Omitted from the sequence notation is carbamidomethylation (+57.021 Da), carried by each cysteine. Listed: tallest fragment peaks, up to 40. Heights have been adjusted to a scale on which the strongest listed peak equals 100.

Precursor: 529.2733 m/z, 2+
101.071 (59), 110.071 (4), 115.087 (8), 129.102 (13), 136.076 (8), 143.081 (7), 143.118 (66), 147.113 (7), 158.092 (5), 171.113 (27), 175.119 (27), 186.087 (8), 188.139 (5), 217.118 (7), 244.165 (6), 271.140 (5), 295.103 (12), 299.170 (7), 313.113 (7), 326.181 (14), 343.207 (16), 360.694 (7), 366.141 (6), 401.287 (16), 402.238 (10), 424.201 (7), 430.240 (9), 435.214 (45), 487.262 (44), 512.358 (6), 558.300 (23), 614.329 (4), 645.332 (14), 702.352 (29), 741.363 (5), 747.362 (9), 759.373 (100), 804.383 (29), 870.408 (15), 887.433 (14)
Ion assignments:
759.373 → y(9)
143.118 → a(2)
101.071 → imm. Q
435.214 → y(10)-H2O++
487.262 → y(5)
702.352 → y(8)
175.119 → y(1)
171.113 → b(2)
558.300 → y(6)
343.207 → y(3)
870.408 → y(10)-NH3
887.433 → y(10)
645.332 → y(7)
326.181 → y(3)-NH3
430.240 → y(4)
186.087 → int(QG)
299.170 → b(3)
271.140 → y(6)-NH3++
158.092 → y(1)-NH3
741.363 → y(9)-H2O
Suggested sequence: GLQGGSAGSPAR (prob. 99%)
Mods: none | Error: +0.8 ppm | Matched intensity: 75% | Bond coverage: 9 of 11 | Taxon: Homo sapiens | Order not fixed by the main ion series: G1-L2, P10-A11

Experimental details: Species sampled: Homo sapiens. Sample details: run type: fraction series; strain: MHCC97H; material: cells; health: hepatocellular carcinoma; method: Q Exactive, data-dependent LC-MS/MS. Fragmentation technique: HCD.